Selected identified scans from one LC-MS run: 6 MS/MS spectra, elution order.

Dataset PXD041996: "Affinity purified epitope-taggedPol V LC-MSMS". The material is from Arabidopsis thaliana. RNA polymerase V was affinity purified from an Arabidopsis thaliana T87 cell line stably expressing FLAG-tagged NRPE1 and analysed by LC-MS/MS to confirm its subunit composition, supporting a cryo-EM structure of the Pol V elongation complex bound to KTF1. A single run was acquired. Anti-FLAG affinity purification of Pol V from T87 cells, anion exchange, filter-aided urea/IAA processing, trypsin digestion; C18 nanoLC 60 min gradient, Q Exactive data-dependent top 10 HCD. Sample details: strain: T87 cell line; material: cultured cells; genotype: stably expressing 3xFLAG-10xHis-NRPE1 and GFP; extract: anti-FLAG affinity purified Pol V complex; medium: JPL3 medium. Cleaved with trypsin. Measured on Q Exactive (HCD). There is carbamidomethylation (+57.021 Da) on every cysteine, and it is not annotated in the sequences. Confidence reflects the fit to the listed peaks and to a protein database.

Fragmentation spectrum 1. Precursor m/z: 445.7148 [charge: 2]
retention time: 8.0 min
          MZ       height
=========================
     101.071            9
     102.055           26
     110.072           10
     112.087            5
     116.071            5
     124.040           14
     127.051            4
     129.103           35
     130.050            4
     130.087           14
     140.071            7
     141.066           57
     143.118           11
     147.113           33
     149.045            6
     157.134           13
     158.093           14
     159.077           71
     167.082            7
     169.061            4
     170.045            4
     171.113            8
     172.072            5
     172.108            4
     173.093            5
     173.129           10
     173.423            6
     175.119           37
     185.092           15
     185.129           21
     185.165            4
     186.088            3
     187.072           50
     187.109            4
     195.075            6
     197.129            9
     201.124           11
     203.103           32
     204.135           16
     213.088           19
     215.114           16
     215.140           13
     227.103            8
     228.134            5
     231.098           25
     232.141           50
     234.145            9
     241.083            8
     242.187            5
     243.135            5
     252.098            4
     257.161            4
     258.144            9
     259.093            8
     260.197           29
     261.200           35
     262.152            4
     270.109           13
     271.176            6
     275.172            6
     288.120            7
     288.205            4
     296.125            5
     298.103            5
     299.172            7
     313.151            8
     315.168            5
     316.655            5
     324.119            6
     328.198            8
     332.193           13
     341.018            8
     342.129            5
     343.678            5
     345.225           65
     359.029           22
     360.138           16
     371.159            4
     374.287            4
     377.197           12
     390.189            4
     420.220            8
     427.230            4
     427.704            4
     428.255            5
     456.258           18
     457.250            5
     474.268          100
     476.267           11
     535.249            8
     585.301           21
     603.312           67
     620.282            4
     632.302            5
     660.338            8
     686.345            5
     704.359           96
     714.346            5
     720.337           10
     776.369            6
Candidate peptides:
1) GETEEIGR | 0.99
Backbone bonds with an ion: 6 of 7
Neutral mass: 889.415 Da
What each peak is: {"175.12": "y1", "232.14": "y2", "345.23": "y3", "474.27": "y4", "603.31": "y5", "704.36": "y6", "187.07": "b2", "288.12": "b3", "158.09": "y1-NH3", "215.11": "y2-NH3", "328.20": "y3-NH3", "456.26": "y4-H2O", "585.30": "y5-H2O", "686.35": "y6-H2O", "343.68": "y6-H2O++", "169.06": "b2-H2O", "270.11": "b3-H2O", "159.08": "a2", "143.12": "internal IG-CO", "171.11": "internal IG", "203.10": "internal ET-CO", "213.09": "internal ET-H2O", "215.14": "internal EI-CO", "231.10": "internal ET", "241.08": "internal EE-H2O", "243.14": "internal EI", "259.09": "internal EE", "342.13": "internal ETE-H2O", "360.14": "internal ETE", "102.06": "imm E", "112.09": "imm R-NH3"}

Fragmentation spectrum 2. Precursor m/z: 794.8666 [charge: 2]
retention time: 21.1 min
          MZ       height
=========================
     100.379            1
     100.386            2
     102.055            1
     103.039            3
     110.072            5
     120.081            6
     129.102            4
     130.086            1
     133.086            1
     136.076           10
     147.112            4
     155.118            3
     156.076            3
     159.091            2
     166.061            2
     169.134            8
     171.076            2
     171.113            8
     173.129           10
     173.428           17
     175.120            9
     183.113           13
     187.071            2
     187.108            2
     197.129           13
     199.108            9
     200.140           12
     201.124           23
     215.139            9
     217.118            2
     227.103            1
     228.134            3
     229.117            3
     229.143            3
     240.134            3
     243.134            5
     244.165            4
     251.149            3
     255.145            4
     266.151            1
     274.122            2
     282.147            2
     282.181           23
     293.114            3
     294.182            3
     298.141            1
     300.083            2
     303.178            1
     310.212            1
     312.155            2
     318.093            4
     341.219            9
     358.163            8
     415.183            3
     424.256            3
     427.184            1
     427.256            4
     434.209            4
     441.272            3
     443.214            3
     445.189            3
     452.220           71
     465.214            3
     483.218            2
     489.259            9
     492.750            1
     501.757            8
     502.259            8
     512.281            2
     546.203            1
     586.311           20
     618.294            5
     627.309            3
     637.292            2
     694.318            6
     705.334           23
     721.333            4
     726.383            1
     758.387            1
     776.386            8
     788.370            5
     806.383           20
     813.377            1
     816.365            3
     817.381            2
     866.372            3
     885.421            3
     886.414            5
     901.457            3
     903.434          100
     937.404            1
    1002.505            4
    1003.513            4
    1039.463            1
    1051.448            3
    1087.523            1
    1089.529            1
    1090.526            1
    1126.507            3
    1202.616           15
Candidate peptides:
1) LSGEDGEISDPQWR | 0.90
Backbone bonds with an ion: 7 of 13
Neutral mass: 1587.719 Da
What each peak is: {"175.12": "y1", "489.26": "y3", "586.31": "y4", "788.37": "y6", "901.46": "y7", "1087.52": "y9", "201.12": "b2", "183.11": "b2-H2O", "240.13": "b3-H2O", "173.13": "a2", "102.06": "imm E", "159.09": "imm W"}

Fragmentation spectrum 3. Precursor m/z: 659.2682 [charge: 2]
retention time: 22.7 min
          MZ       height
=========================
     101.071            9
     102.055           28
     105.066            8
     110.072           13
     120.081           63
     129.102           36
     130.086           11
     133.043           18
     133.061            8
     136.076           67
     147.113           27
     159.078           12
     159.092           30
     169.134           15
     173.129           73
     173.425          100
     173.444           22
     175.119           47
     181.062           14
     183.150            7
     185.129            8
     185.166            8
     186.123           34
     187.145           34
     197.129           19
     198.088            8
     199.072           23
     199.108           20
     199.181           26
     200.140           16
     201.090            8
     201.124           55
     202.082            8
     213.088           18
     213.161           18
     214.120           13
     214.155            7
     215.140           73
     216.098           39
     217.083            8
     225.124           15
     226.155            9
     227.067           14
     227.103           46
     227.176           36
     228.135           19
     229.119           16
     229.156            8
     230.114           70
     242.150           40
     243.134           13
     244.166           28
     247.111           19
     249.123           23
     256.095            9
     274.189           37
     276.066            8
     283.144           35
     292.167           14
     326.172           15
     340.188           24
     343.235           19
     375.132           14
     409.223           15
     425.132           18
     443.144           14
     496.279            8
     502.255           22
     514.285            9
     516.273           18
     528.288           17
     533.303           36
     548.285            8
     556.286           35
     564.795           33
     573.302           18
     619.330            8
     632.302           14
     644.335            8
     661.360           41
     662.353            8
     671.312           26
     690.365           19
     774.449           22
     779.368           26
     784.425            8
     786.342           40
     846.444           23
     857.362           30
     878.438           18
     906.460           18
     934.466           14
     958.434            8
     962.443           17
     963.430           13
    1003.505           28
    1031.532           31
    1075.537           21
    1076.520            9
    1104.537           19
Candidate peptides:
1) EDDTADDFSFR | 0.90
Backbone bonds with an ion: 7 of 10
Neutral mass: 1316.522 Da
What each peak is: {"175.12": "y1", "409.22": "y3", "556.29": "y4", "671.31": "y5", "786.34": "y6", "857.36": "y7", "958.43": "y8", "227.07": "b2-H2O", "443.14": "b4-H2O", "102.06": "a1", "217.08": "a2", "120.08": "imm F"}

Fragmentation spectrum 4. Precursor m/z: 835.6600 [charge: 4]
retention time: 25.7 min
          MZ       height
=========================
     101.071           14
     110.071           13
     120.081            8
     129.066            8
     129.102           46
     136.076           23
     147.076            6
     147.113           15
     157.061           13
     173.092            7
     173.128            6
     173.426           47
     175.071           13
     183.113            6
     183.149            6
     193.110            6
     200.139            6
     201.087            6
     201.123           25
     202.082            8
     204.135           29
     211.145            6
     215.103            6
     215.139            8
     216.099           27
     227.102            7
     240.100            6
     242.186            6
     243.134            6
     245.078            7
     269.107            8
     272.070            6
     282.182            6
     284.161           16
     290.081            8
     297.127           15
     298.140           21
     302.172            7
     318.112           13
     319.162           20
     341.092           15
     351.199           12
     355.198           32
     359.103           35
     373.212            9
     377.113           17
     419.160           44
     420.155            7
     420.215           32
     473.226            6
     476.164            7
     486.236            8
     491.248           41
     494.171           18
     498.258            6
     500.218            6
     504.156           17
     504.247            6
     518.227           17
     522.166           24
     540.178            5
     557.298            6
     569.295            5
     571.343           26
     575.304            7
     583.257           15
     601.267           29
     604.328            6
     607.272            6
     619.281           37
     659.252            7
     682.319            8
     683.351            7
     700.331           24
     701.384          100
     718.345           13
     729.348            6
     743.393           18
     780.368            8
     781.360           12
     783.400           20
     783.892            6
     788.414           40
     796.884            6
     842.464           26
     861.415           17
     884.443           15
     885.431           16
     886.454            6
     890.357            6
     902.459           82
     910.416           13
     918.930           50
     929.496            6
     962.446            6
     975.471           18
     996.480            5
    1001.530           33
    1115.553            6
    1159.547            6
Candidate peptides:
1) KLTLDGDVSGEDYKAEDISSSQVNSPLATDGK | 0.99
Backbone bonds with an ion: 18 of 31
Neutral mass: 3338.611 Da
What each peak is: {"147.11": "y1", "204.14": "y2", "319.16": "y3", "491.25": "y5", "604.33": "y6", "701.38": "y7", "351.20": "y7++", "788.41": "y8", "902.46": "y9", "1001.53": "y10", "242.19": "b2", "571.34": "b5", "743.39": "b7", "842.46": "b8", "929.50": "b9", "1115.55": "b11", "861.42": "b16++", "918.93": "b17++", "975.47": "b18++", "780.37": "b22+++", "129.10": "y1-H2O", "884.44": "y9-H2O", "885.43": "y9-NH3", "910.42": "b17-NH3++", "147.08": "internal SS-CO", "157.06": "internal SS-H2O", "173.09": "internal AT", "173.13": "internal IS-CO", "175.07": "internal SS", "183.11": "internal IS-H2O", "183.15": "internal PL-CO", "200.14": "internal KA", "201.09": "internal AE", "201.12": "internal IS", "202.08": "internal NS", "211.15": "internal PL", "215.10": "internal DV", "215.14": "internal LT", "216.10": "internal SQ", "245.08": "internal ED", "282.18": "internal PLA", "498.26": "internal PLATD", "101.07": "imm Q", "136.08": "imm Y"}

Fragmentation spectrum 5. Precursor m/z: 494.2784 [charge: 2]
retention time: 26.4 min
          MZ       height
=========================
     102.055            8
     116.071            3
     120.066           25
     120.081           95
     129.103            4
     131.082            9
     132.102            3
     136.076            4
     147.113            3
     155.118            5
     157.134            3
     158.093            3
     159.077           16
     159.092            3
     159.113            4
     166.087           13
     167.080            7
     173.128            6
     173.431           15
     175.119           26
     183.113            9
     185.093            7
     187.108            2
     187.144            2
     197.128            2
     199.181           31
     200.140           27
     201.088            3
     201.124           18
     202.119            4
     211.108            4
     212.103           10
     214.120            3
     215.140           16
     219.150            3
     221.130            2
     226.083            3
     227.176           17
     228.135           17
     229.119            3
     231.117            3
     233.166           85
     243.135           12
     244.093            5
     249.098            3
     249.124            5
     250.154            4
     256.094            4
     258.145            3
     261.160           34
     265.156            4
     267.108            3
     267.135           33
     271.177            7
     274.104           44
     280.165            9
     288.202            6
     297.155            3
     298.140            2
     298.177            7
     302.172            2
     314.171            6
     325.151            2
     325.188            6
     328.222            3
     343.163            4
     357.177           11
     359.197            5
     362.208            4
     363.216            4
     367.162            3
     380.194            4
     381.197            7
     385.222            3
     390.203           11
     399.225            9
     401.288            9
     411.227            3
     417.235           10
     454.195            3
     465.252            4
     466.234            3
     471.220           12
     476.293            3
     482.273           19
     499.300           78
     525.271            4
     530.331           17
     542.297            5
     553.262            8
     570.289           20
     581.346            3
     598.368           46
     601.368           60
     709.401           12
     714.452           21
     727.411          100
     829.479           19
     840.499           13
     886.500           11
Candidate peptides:
1) TGDIAELLR | 0.99
Backbone bonds with an ion: 8 of 8
Neutral mass: 986.542 Da
What each peak is: {"175.12": "y1", "288.20": "y2", "401.29": "y3", "530.33": "y4", "601.37": "y5", "714.45": "y6", "829.48": "y7", "886.50": "y8", "159.08": "b2", "274.10": "b3", "158.09": "y1-NH3", "271.18": "y2-NH3", "256.09": "b3-H2O", "131.08": "a2", "102.06": "imm E"}
Another precursor seems to contribute: FLEVPNIR, charge 2, m/z 494.29; its peaks: b2 261.16, b3 390.20, y4 499.30, y5 598.37, y6 727.41, y7 840.50

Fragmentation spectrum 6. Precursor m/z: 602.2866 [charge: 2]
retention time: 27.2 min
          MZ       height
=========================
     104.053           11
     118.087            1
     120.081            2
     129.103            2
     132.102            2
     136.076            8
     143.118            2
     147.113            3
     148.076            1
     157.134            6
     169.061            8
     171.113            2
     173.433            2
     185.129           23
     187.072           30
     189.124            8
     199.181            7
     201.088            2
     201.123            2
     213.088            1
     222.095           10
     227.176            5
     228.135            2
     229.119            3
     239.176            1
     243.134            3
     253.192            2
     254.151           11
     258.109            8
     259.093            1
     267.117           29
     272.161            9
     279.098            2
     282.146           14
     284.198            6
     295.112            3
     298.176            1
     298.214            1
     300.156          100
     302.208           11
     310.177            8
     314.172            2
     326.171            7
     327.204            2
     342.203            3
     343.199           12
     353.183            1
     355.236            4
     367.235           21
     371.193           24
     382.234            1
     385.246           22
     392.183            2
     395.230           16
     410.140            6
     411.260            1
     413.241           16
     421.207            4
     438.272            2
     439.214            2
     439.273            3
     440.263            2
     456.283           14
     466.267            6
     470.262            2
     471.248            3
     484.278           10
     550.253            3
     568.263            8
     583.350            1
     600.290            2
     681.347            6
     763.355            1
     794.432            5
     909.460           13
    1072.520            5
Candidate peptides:
1) MYDLIEEYK | 0.99
Backbone bonds with an ion: 7 of 8
Neutral mass: 1202.559 Da
What each peak is: {"147.11": "y1", "310.18": "y2", "568.26": "y4", "681.35": "y5", "794.43": "y6", "909.46": "y7", "1072.52": "y8", "295.11": "b2", "410.14": "b3", "129.10": "y1-H2O", "421.21": "y3-H2O", "550.25": "y4-H2O", "267.12": "a2", "104.05": "imm M", "136.08": "imm Y"}